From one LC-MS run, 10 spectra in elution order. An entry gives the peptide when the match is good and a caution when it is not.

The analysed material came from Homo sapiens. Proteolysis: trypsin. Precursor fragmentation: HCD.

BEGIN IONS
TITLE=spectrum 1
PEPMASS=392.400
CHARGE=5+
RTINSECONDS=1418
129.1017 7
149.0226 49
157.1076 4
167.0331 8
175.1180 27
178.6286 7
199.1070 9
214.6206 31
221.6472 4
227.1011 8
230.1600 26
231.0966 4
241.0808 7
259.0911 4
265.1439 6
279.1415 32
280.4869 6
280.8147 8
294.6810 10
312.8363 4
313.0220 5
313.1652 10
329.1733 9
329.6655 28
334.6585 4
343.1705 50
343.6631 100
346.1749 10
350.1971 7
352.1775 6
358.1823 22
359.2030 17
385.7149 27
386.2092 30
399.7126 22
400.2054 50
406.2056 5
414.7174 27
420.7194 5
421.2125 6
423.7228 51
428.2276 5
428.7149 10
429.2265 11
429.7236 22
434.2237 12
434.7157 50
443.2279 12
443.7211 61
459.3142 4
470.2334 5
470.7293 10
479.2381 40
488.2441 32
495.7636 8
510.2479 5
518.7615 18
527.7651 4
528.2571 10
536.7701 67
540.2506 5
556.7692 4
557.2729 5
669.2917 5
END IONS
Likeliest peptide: RRDEQLSPEEEEKRR isolated at M+1
How sure: 80%
Other contenders: RRDEQ(deam)LSPEEEEKRR (5%)
A deamidated peptide is hard to tell from a heavier isotope of the unmodified one.
Assigned peaks for the first candidate: 157.1076 = b2++, 175.1180 = y1+, 199.1070 = internal-PE-CO, 214.6206 = b3++, 221.6472 = y3-NH3++, 227.1011 = internal-PE, 230.1600 = y3++, 231.0966 = internal-EE-CO, 241.0808 = internal-EE-H2O, 259.0911 = internal-EE, 279.1415 = b4++, 294.6810 = y4++, 334.6585 = b5-NH3++, 343.1705 = b5++, 350.1971 = y5-H2O++, 358.1823 = y8+++, 359.2030 = y5++, 399.7126 = b6++, 414.7174 = y6-H2O++, 423.7228 = y6++, 434.2237 = b7-H2O++, 434.7157 = b7-NH3++, 443.2279 = b7++, 459.3142 = y3+, 479.2381 = y7-H2O++, 488.2441 = y7++, 527.7651 = y8-H2O++, 528.2571 = y8-NH3++, 536.7701 = y8++, 540.2506 = b4-NH3+, 557.2729 = b4+

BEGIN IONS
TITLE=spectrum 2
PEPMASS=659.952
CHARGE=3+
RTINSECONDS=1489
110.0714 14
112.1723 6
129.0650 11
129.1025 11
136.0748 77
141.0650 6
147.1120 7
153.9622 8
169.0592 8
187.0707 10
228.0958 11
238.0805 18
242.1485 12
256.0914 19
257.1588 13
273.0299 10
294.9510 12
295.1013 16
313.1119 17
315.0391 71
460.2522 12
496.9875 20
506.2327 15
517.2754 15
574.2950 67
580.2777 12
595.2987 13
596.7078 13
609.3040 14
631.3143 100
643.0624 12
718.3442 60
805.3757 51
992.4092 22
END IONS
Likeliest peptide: (ac)-GSSGSPAHAESYSSGGGGQQK
How sure: 90%
Assigned peaks: 110.0714 = immonium H, 129.1025 = y1-H2O+, 136.0748 = immonium Y, 147.1120 = y1+, 169.0592 = b2-H2O+, 187.0707 = b2+, 256.0914 = b3-H2O+, 257.1588 = y2-H2O+, 313.1119 = b4-H2O+, 460.2522 = y4+, 506.2327 = internal-PAHAE, 517.2754 = y5+, 574.2950 = y6+, 631.3143 = y7+, 718.3442 = y8+, 805.3757 = y9+, 992.4092 = b11-H2O+

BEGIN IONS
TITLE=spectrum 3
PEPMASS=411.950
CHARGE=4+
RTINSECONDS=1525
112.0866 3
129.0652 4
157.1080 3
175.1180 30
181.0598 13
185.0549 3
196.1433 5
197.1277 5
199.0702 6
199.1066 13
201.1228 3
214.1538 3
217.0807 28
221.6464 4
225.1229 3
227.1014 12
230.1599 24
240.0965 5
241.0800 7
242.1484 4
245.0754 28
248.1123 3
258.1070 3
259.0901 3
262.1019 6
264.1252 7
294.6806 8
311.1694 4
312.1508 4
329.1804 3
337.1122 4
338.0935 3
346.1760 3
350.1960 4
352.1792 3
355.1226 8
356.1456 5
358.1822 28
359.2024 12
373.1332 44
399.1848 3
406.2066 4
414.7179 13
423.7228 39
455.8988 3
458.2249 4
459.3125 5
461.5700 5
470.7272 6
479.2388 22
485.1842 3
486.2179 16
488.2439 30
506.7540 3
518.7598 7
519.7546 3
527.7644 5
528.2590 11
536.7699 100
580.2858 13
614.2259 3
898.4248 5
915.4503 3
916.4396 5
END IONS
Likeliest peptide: DEQLSPEEEEKRR
How sure: 99%
Assigned peaks: 112.0866 = immonium R-NH3, 157.1080 = y1-H2O+, 175.1180 = y1+, 199.1066 = internal-PE-CO, 201.1228 = internal-LS, 214.1538 = internal-QL-CO, 217.0807 = a2+, 221.6464 = y3-NH3++, 227.1014 = internal-PE, 230.1599 = y3++, 240.0965 = internal-EQ-H2O, 241.0800 = internal-EE-H2O, 242.1484 = internal-QL, 245.0754 = b2+, 258.1070 = internal-EQ, 259.0901 = internal-EE, 294.6806 = y4++, 311.1694 = internal-QLS-H2O, 329.1804 = internal-QLS, 350.1960 = y5-H2O++, 355.1226 = b3-H2O+, 356.1456 = internal-PEE, 358.1822 = y8+++, 359.2024 = y5++, 373.1332 = b3+, 414.7179 = y6-H2O++, 423.7228 = y6++, 458.2249 = a4+, 459.3125 = y3+, 479.2388 = y7-H2O++, 485.1842 = internal-PEEE, 486.2179 = b4+, 488.2439 = y7++, 527.7644 = y8-H2O++, 528.2590 = y8-NH3++, 536.7699 = y8++, 580.2858 = y9++, 614.2259 = internal-PEEEE

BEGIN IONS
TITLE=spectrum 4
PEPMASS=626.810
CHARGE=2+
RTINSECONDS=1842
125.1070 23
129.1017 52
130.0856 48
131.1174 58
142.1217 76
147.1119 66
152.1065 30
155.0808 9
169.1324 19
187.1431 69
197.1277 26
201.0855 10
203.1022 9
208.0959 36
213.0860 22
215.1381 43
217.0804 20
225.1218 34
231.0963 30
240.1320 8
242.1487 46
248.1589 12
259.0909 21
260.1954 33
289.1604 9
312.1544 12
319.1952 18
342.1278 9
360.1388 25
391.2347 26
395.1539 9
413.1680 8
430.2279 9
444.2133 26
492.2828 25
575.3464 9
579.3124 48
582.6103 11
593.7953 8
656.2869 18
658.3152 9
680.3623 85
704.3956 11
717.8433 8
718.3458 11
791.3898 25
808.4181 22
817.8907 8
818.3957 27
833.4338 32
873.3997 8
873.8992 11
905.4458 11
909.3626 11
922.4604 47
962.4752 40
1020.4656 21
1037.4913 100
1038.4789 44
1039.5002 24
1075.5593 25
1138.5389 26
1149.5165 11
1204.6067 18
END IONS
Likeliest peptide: LTDNQTSTMIK isolated at M+1
How sure: 90%
Assigned peaks: 129.1017 = y1-H2O+, 130.0856 = y1-NH3+, 147.1119 = y1+, 187.1431 = a2+, 197.1277 = b2-H2O+, 215.1381 = b2+, 217.0804 = internal-TD, 260.1954 = y2+, 312.1544 = b3-H2O+, 391.2347 = y3+, 492.2828 = y4+, 579.3124 = y5+, 656.2869 = b6-NH3+, 680.3623 = y6+, 791.3898 = y7-NH3+, 808.4181 = y7+, 922.4604 = y8+, 1020.4656 = y9-NH3+, 1037.4913 = y9+, 1138.5389 = y10+

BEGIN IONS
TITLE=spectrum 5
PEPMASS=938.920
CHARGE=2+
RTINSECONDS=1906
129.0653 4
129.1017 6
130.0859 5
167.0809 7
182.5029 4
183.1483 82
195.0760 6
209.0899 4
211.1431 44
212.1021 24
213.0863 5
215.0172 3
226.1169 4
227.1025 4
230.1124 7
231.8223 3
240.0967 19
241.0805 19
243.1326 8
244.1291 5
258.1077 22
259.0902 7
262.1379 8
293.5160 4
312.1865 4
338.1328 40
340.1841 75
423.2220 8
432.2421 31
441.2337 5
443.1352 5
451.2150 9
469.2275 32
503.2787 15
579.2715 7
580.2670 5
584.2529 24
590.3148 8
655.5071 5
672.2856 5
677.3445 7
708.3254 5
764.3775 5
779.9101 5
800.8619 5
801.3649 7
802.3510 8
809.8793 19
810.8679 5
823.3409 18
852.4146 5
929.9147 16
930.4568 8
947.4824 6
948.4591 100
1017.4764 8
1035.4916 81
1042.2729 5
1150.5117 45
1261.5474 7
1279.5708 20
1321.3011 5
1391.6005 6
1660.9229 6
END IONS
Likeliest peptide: QEPLEEDSPSSSSAGLDK isolated at M+1
How sure: 90%
Assigned peaks: 129.0653 = internal-AG, 129.1017 = y1-H2O+, 130.0859 = y1-NH3+, 183.1483 = internal-PL-CO, 209.0899 = internal-EP-H2O, 211.1431 = internal-PL, 227.1025 = internal-EP, 230.1124 = a2+, 240.0967 = b2-H2O+, 241.0805 = b2-NH3+, 243.1326 = internal-LE, 244.1291 = y2-H2O+, 258.1077 = b2+, 259.0902 = internal-EE, 262.1379 = y2+, 338.1328 = b3-NH3+, 340.1841 = internal-EPL, 432.2421 = y4+, 451.2150 = b4-NH3+, 469.2275 = internal-EPLE, 503.2787 = y5+, 579.2715 = b5-H2O+, 580.2670 = b5-NH3+, 584.2529 = internal-PLEED, 590.3148 = y6+, 677.3445 = y7+, 708.3254 = b6-H2O+, 764.3775 = y8+, 800.8619 = y16-H2O++, 801.3649 = y16-NH3++, 809.8793 = y16++, 823.3409 = b7-H2O+, 929.9147 = parent-NH3++, 930.4568 = y10-H2O+, 948.4591 = y10+, 1017.4764 = y11-H2O+, 1035.4916 = y11+, 1150.5117 = y12+, 1261.5474 = y13-H2O+, 1279.5708 = y13+, 1391.6005 = y14-NH3+

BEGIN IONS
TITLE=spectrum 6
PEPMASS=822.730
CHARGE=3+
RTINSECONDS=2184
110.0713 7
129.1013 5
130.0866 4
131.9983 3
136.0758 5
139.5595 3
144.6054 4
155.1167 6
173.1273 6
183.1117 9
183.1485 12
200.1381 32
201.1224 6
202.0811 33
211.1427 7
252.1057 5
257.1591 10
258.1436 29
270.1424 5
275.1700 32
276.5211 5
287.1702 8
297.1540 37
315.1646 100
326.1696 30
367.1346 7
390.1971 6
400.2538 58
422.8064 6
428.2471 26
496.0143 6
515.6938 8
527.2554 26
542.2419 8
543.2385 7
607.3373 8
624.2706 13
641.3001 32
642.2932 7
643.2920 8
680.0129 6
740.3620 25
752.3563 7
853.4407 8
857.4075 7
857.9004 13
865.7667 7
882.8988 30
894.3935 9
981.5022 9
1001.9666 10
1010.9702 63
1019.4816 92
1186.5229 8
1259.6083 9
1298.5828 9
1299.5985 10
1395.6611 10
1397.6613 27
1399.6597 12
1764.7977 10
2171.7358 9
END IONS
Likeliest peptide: ISNIPLDSETHNYQIVNHDQK isolated at M+1
How sure: 65%
Other contenders: ISNIPLDSETHN(deam)YQIVNHDQK (25%)
A deamidated peptide is hard to tell from a heavier isotope of the unmodified one.
Assigned peaks for the first candidate: 110.0713 = immonium H, 129.1013 = y1-H2O+, 130.0866 = y1-NH3+, 136.0758 = immonium Y, 173.1273 = a2+, 183.1117 = b2-H2O+, 183.1485 = internal-IP-CO, 201.1224 = b2+, 202.0811 = internal-SN, 211.1427 = internal-IP, 252.1057 = internal-HN, 257.1591 = y2-H2O+, 258.1436 = y2-NH3+, 275.1700 = y2+, 287.1702 = a3+, 297.1540 = b3-H2O+, 315.1646 = b3+, 326.1696 = internal-PLD, 367.1346 = internal-NHD, 390.1971 = y3+, 400.2538 = a4+, 428.2471 = b4+, 527.2554 = y4+, 542.2419 = internal-PLDSE, 624.2706 = y5-NH3+, 641.3001 = y5+, 643.2920 = internal-PLDSET, 740.3620 = y6+, 853.4407 = y7+, 981.5022 = y8+, 1010.9702 = y17-NH3++, 1019.4816 = y17++, 1395.6611 = y11+

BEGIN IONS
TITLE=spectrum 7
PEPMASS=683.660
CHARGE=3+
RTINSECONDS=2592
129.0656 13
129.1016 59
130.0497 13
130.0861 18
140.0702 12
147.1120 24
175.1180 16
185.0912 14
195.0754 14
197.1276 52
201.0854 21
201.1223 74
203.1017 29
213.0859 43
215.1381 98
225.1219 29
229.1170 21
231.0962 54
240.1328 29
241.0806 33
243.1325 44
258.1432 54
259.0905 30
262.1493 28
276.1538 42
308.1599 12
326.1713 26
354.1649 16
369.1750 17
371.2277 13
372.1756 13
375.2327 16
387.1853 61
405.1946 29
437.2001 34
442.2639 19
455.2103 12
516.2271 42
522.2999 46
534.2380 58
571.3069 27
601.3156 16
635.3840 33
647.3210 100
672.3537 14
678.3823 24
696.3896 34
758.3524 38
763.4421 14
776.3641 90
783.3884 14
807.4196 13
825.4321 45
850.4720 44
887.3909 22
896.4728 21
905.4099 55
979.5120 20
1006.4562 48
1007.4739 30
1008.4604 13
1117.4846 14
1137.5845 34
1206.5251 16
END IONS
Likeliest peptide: ELTEKLQ(deam)AETEELEEEK
How sure: 99%
Assigned peaks: 129.1016 = y1-H2O+, 130.0861 = y1-NH3+, 147.1120 = y1+, 201.0854 = internal-Q(deam)A, 203.1017 = y3++, 213.0859 = internal-TE-H2O, 215.1381 = a2+, 225.1219 = b2-H2O+, 231.0962 = internal-TE, 241.0806 = internal-EE-H2O, 243.1325 = b2+, 258.1432 = y2-H2O+, 259.0905 = internal-EE, 276.1538 = y2+, 326.1713 = b3-H2O+, 354.1649 = internal-EEL-H2O, 371.2277 = internal-EKL, 372.1756 = internal-EEL, 387.1853 = y3-H2O+, 405.1946 = y3+, 442.2639 = internal-KLQ(deam)A, 455.2103 = b4-H2O+, 516.2271 = y4-H2O+, 534.2380 = y4+, 601.3156 = b5+, 647.3210 = y5+, 696.3896 = b6-H2O+, 758.3524 = y6-H2O+, 776.3641 = y6+, 825.4321 = b7-H2O+, 887.3909 = y7-H2O+, 896.4728 = b8-H2O+, 905.4099 = y7+, 1006.4562 = y8+, 1117.4846 = y9-H2O+, 1206.5251 = y10+

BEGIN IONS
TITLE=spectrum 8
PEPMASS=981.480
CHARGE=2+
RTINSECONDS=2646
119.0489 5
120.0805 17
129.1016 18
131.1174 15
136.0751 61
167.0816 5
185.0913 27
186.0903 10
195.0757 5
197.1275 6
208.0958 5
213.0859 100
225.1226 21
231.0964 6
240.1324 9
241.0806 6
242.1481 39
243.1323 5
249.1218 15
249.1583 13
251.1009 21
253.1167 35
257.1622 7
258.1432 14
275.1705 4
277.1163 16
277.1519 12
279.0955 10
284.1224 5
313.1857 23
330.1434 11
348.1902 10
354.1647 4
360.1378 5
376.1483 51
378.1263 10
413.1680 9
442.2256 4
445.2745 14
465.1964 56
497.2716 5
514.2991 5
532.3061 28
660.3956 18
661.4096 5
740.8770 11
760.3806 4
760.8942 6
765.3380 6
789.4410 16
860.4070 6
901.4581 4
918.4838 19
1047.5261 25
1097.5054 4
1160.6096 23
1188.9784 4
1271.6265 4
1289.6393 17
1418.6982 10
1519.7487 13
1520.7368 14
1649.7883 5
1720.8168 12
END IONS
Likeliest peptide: LQAETEELEEEKSGLQK isolated at M+1
How sure: 90%
Assigned peaks: 129.1016 = y1-H2O+, 225.1226 = b2-NH3+, 242.1481 = b2+, 258.1432 = y2-NH3+, 275.1705 = y2+, 313.1857 = b3+, 360.1378 = internal-ETE, 442.2256 = b4+, 445.2745 = y4+, 514.2991 = y5-H2O+, 532.3061 = y5+, 660.3956 = y6+, 760.3806 = y13++, 789.4410 = y7+, 860.4070 = y15++, 901.4581 = y8-NH3+, 918.4838 = y8+, 1047.5261 = y9+, 1160.6096 = y10+, 1271.6265 = y11-H2O+, 1289.6393 = y11+, 1418.6982 = y12+, 1519.7487 = y13+

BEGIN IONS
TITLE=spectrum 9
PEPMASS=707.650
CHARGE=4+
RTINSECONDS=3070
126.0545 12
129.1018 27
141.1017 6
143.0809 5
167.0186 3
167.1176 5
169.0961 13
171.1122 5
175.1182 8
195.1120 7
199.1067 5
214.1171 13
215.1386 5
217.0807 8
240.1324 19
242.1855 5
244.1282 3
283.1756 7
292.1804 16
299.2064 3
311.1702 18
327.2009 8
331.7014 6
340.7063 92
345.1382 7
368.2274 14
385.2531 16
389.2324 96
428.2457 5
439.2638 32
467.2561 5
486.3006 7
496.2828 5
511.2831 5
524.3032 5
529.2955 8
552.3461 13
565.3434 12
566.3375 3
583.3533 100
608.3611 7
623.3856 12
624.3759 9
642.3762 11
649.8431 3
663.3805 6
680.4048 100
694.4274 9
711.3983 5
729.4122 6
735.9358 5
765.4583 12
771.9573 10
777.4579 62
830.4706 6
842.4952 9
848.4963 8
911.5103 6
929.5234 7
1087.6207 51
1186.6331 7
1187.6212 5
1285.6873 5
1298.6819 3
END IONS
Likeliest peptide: KDALTLSLSEQVAAALKPAAAPPPTPLR isolated at M+1
How sure: 60%
Other contenders: KDALTLSLSEQ(deam)VAAALKPAAAPPPTPLR (30%)
A deamidated peptide is hard to tell from a heavier isotope of the unmodified one.
Assigned peaks for the first candidate: 141.1017 = internal-PA-CO, 143.0809 = internal-AA, 167.1176 = internal-PP-CO, 169.0961 = internal-PA, 171.1122 = internal-VA, 175.1182 = y1+, 195.1120 = internal-PP, 199.1067 = internal-PT, 214.1171 = internal-AAA, 215.1386 = internal-LT, 217.0807 = internal-SE, 240.1324 = internal-PAA, 242.1855 = internal-LK, 244.1282 = b2+, 283.1756 = y5-H2O++, 292.1804 = y5++, 311.1702 = internal-PAAA, 327.2009 = internal-AAAL, 331.7014 = y6-H2O++, 340.7063 = y6++, 345.1382 = internal-SEQ, 368.2274 = y3-NH3+, 385.2531 = y3+, 389.2324 = y7++, 428.2457 = b4+, 486.3006 = y4+, 511.2831 = b5-H2O+, 529.2955 = b5+, 565.3434 = y5-H2O+, 583.3533 = y5+, 608.3611 = y12++, 642.3762 = b6+, 663.3805 = y6-NH3+, 680.4048 = y6+, 711.3983 = b7-H2O+, 729.4122 = b7+, 735.9358 = y15++, 777.4579 = y7+, 842.4952 = b8+, 848.4963 = y8+, 911.5103 = b9-H2O+, 929.5234 = b9+, 1087.6207 = y11+, 1186.6331 = b11+, 1285.6873 = b12+

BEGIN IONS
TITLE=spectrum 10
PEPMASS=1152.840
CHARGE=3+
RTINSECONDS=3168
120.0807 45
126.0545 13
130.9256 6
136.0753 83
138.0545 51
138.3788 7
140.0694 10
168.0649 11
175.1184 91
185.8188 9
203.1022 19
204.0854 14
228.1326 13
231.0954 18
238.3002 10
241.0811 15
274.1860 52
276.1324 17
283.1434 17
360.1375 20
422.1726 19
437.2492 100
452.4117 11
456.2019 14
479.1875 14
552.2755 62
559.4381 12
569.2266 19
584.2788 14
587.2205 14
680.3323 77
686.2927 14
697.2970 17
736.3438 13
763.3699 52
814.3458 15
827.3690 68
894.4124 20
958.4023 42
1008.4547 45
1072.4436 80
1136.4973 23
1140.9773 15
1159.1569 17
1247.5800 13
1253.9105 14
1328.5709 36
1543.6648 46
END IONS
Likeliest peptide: TEESSAVQYFQFYGYLSQQQNMM(ox)QDYVR
How sure: 90%
Assigned peaks: 120.0807 = immonium F, 136.0753 = immonium Y, 175.1184 = y1+, 203.1022 = a2+, 228.1326 = internal-VQ, 231.0954 = b2+, 274.1860 = y2+, 276.1324 = internal-FQ, 360.1375 = b3+, 437.2492 = y3+, 552.2755 = y4+, 587.2205 = b6-H2O+, 680.3323 = y5+, 686.2927 = b7-H2O+, 763.3699 = y6-CH4SO+, 814.3458 = b8-H2O+, 827.3690 = y6+, 894.4124 = y7-CH4SO+, 958.4023 = y7+, 1008.4547 = y8-CH4SO+, 1072.4436 = y8+, 1328.5709 = y10+, 1543.6648 = y12+